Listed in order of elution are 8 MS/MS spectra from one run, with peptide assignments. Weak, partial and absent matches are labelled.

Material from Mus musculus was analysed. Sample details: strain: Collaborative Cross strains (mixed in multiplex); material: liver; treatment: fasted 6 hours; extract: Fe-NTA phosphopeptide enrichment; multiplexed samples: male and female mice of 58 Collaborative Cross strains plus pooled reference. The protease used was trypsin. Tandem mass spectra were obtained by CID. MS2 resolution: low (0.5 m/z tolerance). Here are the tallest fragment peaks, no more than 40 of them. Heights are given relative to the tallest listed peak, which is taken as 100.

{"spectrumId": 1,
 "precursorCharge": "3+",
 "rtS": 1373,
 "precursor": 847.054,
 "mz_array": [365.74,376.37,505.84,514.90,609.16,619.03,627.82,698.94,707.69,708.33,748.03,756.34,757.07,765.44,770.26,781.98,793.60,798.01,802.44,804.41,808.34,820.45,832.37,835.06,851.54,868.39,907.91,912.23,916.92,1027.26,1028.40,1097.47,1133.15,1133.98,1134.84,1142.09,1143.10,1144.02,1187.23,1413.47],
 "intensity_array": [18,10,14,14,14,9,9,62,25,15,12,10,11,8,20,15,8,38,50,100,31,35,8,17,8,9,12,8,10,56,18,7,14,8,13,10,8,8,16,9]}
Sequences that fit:
1) [TMT6plex]-SYESSEDC[Carbamidomethyl]PEAASS[Phospho]PTRK[TMT6plex] - more likely than not, 70%
2) [TMT6plex]-SYESSEDC[Carbamidomethyl]PEAAS[Phospho]SPTRK[TMT6plex] - less likely, 15%
Protein match: RNA demethylase ALKBH5 (Alkbh5, Q3TSG4)
Assignments, taking the likeliest candidate: y4(2+) (365.74), y1 (376.37), y8-H3PO4(2+) (514.90), b3 (609.16), y10-H3PO4(2+) (627.82), y11-H3PO4(2+) or b10(2+) (707.69), y11(2+) (757.07), y12-H3PO4(2+) (765.44), b6 (912.23), y15-H3PO4(2+) (916.92), b7 (1027.26), b8 (1187.23), b10 (1413.47)

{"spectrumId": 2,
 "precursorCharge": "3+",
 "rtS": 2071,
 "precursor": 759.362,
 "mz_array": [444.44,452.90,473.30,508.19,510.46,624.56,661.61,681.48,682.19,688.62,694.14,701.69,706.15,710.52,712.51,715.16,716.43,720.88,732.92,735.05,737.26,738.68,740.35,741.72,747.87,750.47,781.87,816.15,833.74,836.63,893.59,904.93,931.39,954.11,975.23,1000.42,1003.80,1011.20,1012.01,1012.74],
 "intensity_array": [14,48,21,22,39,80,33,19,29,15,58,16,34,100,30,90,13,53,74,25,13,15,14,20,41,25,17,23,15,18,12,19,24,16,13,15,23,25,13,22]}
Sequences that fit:
1) [TMT6plex]-TLS[Phospho]TSDDVEDRENEK[TMT6plex] - about even, 45%
2) [TMT6plex]-TLSTS[Phospho]DDVEDRENEK[TMT6plex] - less likely, 25%
3) [TMT6plex]-TLST[Phospho]SDDVEDRENEK[TMT6plex] - less likely, 15%
4) [TMT6plex]-T[Phospho]LSTSDDVEDRENEK[TMT6plex] - less likely, 10%
Protein match: Exocyst complex component 4 (Exoc4, O35382)
Assignments, taking the likeliest candidate: b2 (444.44), y5(2+) (452.90), y6(2+) (510.46), y8(2+) (624.56), y9(2+) (682.19), b4 (712.51), y12(2+) (833.74), b7-H3PO4 (931.39)

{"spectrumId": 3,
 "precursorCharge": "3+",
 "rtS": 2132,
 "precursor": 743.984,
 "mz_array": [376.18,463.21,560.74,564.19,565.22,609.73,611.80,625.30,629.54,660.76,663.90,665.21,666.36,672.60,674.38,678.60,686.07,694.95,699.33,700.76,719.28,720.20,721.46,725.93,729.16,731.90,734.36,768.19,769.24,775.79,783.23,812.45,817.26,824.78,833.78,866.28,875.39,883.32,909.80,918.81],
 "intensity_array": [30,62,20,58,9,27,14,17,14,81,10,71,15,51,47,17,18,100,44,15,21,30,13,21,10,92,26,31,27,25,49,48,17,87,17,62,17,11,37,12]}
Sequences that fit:
1) [TMT6plex]-THS[Phospho]DAS[Phospho]DDEAFTTSK[TMT6plex] - more likely than not, 65%
2) [TMT6plex]-T[Phospho]HSDAS[Phospho]DDEAFTTSK[TMT6plex] - less likely, 25%
3) [TMT6plex]-T[Phospho]HS[Phospho]DASDDEAFTTSK[TMT6plex] - less likely, 10%
Protein match: Rho GTPase-activating protein 5 (Arhgap5, P97393)
Assignments, taking the likeliest candidate: y1 (376.18), y2 (463.21), b8-H3PO4(2+) (560.74), y3 or y8(2+) (564.19), b8(2+) (609.73), b9-H3PO4(2+) (625.30), b10-H3PO4(2+) (660.76), y4 (665.21), y4 M+1 (666.36), b9(2+) (674.38), b10-H2O(2+) (700.76), b11-H3PO4(2+) (734.36), b11(2+) (783.23), y5 (812.45), b12(2+) (833.78), b13-H2O(2+) (875.39), y6 (883.32), b14-H2O(2+) (918.81)

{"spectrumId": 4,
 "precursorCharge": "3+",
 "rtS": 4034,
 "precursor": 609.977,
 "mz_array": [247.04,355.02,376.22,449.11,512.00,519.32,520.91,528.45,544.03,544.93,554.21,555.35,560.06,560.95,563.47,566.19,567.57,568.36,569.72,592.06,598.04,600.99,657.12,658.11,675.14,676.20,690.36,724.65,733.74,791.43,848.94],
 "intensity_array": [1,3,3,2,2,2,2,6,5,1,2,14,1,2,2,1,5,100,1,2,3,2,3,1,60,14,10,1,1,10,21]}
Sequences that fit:
1) [TMT6plex]-K[TMT6plex]NS[Phospho]ATIPESDDL - highly likely, 85%
2) [TMT6plex]-K[TMT6plex]NSAT[Phospho]IPESDDL - less likely, 10%
Elemental formula: C69[13C]8H129N16[15N]2O30P | Explained intensity: 83% | Protein match: Histidine ammonia-lyase (Hal, P35492)
Assignments, taking the likeliest candidate: b5(2+) (520.91), b6-H3PO4(2+) (528.45), y10-H2O(2+) (555.35), b6-H2O(2+) (568.36), y6 (675.14), y6 M+1 (676.20), b8(2+) (690.36), b10(2+) (791.43), b11(2+) (848.94)

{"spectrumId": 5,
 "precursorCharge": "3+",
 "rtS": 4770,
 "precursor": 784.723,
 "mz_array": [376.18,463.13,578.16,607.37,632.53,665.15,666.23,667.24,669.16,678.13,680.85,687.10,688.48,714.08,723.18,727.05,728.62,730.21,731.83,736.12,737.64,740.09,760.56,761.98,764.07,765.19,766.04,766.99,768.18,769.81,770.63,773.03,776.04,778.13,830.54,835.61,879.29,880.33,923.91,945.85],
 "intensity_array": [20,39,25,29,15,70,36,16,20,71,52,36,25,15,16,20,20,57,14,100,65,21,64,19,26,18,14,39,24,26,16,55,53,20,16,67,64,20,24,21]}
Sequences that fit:
1) [TMT6plex]-RDSQSS[Phospho]NEFLTISDSK[TMT6plex] - about even, 55%
2) [TMT6plex]-RDSQS[Phospho]SNEFLTISDSK[TMT6plex] - less likely, 35%
3) [TMT6plex]-RDS[Phospho]QSSNEFLTISDSK[TMT6plex] - less likely, 10%
Protein match: BMP-2-inducible protein kinase (Bmp2k, Q91Z96)
Assignments, taking the likeliest candidate: y1 (376.18), y2 (463.13), y3 (578.16), b8(2+) (607.37), y4 (665.15), y4 M+1 (666.23), b9(2+) (680.85), b10-H3PO4(2+) (688.48), b10(2+) (737.64), y12-H3PO4(2+) (769.81), y5 (778.13), y6 (879.29), y6 M+1 (880.33)

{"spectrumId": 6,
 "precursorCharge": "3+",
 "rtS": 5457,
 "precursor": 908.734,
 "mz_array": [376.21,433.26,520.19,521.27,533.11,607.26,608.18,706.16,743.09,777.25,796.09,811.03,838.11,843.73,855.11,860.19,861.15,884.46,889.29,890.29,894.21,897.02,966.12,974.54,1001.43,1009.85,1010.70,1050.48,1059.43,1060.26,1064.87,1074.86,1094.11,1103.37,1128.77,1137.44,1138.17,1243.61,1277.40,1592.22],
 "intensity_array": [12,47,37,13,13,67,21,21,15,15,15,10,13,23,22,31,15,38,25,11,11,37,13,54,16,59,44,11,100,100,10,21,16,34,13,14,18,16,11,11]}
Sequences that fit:
1) [TMT6plex]-FDS[Phospho]DEEDEDAENLEAVSSGK[TMT6plex] - highly likely, 90%
Elemental formula: C104[13C]8H173N24[15N]2O50P | Explained intensity: 53% | Protein match: Arginine/serine-rich protein PNISR (Pnisr, A2AJT4)
Assignments: y1 (376.21), y2 (433.26), y3 (520.19), y3 M+1 (521.27), y4 (607.26), y4 M+1 (608.18), y5 (706.16), y6 (777.25), b11(2+) (796.09), y7-NH3 (889.29), y7-NH3 M+1 (890.29), b14(2+) (974.54), b15(2+) (1009.85), b16-H2O(2+) (1050.48), b16(2+) (1059.43), b17-H2O(2+) (1094.11), b17(2+) (1103.37), b18-H2O(2+) (1137.44)

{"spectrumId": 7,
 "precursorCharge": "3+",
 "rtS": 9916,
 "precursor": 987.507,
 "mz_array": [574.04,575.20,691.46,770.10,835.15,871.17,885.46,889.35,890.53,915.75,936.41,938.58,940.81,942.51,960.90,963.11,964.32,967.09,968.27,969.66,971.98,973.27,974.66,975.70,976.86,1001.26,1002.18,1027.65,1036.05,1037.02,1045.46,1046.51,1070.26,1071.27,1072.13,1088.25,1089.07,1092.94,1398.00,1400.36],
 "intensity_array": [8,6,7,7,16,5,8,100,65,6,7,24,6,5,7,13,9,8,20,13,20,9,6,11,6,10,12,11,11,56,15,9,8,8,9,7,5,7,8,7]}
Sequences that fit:
1) [TMT6plex]-QFS[Phospho]PTMSPTLSSITQGVPLDTSK[TMT6plex] - about even, 50%
2) [TMT6plex]-QFSPTMS[Phospho]PTLSSITQGVPLDTSK[TMT6plex] - less likely, 20%
3) [TMT6plex]-QFSPT[Phospho]MSPTLSSITQGVPLDTSK[TMT6plex] - less likely, 10%
Assignments, taking the likeliest candidate: b3-H3PO4 (574.04), b14-H2O(2+) (885.46), y6 (889.35), y6 M+1 (890.53), y17-NH3(2+) or y17-H2O(2+) (971.98), a6 (973.27), b6 (1001.26), b17-H2O(2+) or y8-H2O (1027.65), b18-H3PO4(2+) (1036.05), y8 (1045.46), y8 M+1 (1046.51), b7-H2O (1070.26), b7-NH3 (1071.27), b7 (1088.25), b7 M+1 (1089.07)

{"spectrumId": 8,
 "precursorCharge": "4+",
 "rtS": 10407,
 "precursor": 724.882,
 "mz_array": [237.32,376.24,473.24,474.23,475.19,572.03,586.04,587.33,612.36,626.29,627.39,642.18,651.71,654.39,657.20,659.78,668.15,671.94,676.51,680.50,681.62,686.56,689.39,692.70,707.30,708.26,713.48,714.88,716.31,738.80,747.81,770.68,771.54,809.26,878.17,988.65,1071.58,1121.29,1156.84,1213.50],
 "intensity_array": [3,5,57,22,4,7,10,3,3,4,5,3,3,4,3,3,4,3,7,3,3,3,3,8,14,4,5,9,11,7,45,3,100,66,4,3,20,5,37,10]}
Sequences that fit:
1) [TMT6plex]-GVS[Phospho]FGSGQLPPYDHLFEVALPK[TMT6plex] - about even, 50%
2) [TMT6plex]-GVSFGS[Phospho]GQLPPYDHLFEVALPK[TMT6plex] - less likely, 35%
Protein match: Hamartin (Tsc1, Q9EP53)
Assignments, taking the likeliest candidate: y2(2+) (237.32), y1 (376.24), y2 (473.24), y2 M+1 (474.23), y13(3+) or y3 (586.04), y4 (657.20), b11-H2O(2+) (659.78), y13(2+) (878.17)